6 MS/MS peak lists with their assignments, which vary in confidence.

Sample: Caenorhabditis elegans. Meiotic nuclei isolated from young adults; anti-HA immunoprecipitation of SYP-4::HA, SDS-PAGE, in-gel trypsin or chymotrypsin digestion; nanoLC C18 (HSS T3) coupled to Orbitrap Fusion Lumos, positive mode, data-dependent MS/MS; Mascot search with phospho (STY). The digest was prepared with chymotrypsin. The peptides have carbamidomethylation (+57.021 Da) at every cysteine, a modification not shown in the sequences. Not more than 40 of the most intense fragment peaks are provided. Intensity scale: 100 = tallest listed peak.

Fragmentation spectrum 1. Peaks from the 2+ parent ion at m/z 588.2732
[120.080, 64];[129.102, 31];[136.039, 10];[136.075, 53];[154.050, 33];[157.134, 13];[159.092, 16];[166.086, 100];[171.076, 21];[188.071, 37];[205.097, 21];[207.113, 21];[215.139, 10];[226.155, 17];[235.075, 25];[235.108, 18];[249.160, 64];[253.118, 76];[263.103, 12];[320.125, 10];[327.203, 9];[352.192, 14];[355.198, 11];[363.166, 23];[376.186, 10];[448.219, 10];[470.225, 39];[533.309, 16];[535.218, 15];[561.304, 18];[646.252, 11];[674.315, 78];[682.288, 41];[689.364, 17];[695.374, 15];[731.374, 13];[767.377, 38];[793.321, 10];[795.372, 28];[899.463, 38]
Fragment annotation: F immonium 120.080, y1 166.086, b2-CH4SO 171.076, b2 235.075, y2-H2O 235.108, y2 253.118, y3-H2O 363.166, DFL internal 376.186, GKDF internal 448.219, b5 535.218, b6 682.288, b7-CH4SO 731.374, a7 767.377, b7 795.372
Possible sequences:
- SM(ox)GKDFLQSF: confident, 99%
Calculated mass: 1174.5329 Da | Mass error: -0.9 ppm | Residues the ladder does not order: S1-M2, G3-D5

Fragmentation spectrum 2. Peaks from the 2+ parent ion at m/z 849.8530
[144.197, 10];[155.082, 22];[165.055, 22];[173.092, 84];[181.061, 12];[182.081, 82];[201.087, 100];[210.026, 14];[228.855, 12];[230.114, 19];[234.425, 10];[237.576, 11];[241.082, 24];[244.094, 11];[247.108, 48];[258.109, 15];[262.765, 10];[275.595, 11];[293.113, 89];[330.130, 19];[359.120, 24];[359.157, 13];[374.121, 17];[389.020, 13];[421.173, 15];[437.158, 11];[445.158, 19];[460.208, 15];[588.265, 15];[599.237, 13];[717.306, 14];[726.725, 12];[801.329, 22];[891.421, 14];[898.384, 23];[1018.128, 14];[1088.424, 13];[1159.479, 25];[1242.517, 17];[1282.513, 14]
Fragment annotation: a2 173.092, y1 182.081, b2 201.087, TQ internal 230.114, EN internal 244.094, QE internal 258.109, y2-H2O 293.113, b3 330.130, DEN internal 359.120, KDD internal 359.157, EED internal 374.121, y3-H2O 421.173, b4 445.158, KDDT internal 460.208, b7 801.329, y7 898.384, b10 1159.479, b11-H2O 1242.517
Possible sequences:
- AEEDENLKDDTQEY: probable, 90%
Calculated mass: 1697.6904 Da | Mass error: +0.6 ppm | Residues the ladder does not order: A1-E2, E5-L7, K8-D10, T11-E13

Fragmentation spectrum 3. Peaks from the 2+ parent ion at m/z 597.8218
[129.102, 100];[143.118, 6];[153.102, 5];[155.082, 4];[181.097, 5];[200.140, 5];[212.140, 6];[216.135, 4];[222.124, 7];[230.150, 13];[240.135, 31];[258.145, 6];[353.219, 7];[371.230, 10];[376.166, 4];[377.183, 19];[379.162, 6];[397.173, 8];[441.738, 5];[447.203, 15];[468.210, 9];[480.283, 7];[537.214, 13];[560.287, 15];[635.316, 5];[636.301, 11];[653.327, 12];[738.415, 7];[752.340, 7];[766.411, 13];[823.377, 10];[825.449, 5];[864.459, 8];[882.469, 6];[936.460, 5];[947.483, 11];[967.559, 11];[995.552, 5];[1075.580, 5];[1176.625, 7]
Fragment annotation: none
Possible sequences: unidentified

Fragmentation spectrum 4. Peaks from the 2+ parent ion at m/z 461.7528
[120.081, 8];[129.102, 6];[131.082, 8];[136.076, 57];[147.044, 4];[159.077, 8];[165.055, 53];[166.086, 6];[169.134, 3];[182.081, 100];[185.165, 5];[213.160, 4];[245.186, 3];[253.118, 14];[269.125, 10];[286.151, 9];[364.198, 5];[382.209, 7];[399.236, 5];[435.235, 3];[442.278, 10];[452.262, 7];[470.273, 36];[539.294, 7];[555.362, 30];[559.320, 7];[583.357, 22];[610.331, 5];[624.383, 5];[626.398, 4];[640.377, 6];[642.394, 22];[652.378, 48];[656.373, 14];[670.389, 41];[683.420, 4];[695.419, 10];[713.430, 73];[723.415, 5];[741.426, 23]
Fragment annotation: SA-CO internal 131.082, Y immonium 136.076, SA internal 159.077, y1 182.081, y2 253.118, b2-NH3 269.125, b2 286.151, b3-NH3 382.209, b3 399.236, a4 442.278, b4-H2O 452.262, b4 470.273, a5 555.362, b5 583.357, a6 642.394, b6-H2O 652.378, b6 670.389, a7 713.430, b7-H2O 723.415, b7 741.426
Possible sequences:
- ERLAISAY: probable, 95%
Calculated mass: 921.4920 Da | Mass error: -1.0 ppm | Residues the ladder does not order: E1-R2

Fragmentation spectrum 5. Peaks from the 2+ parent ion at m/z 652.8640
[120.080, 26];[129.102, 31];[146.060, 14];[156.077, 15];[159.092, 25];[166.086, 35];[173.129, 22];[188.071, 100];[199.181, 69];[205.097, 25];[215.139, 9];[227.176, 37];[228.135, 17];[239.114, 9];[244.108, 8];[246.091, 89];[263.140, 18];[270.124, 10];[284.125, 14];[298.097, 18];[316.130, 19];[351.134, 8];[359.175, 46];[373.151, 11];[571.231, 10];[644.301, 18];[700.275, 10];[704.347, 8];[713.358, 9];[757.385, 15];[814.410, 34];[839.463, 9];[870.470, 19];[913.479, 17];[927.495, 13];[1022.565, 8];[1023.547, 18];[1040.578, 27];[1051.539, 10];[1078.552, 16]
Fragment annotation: F immonium 120.080, y1 166.086, a2 199.181, b2 227.176, b9 870.470, b11-H2O 1022.565, b11-NH3 1023.547, b11 1040.578, y11 1078.552
Possible sequences:
- ILTGGKNGEIGVF: probable, 90%
Calculated mass: 1303.7136 Da | Mass error: -0.1 ppm | Residues the ladder does not order: T3-E9, I10-G11

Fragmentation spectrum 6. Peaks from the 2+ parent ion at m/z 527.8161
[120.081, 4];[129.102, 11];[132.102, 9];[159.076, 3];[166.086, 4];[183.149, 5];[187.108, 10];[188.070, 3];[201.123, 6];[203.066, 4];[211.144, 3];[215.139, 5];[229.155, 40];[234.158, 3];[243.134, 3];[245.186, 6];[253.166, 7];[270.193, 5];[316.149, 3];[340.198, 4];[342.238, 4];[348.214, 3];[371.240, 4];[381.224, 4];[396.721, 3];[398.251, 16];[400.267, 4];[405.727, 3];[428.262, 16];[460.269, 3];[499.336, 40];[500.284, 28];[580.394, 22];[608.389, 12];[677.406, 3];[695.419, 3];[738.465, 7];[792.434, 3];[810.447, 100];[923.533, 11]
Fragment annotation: y1 132.102, PI-CO internal 183.149, IS internal 201.123, SD internal 203.066, PI internal 211.144, y2 245.186, b2-NH3 253.166, b2 270.193, ISD internal 316.149, b6 2+ 348.214, b3-NH3 381.224, b7-H2O 2+ 396.721, b3 398.251, b7 2+ 405.727, a5 580.394, b5 608.389, b6-H2O 677.406, b6 695.419, b7-H2O 792.434, b7 810.447, b8 923.533
Possible sequences:
- IRQPISDLL: probable, 95%
Calculated mass: 1053.6182 Da | Mass error: -0.6 ppm | Residues the ladder does not order: I1-R2, P4-I5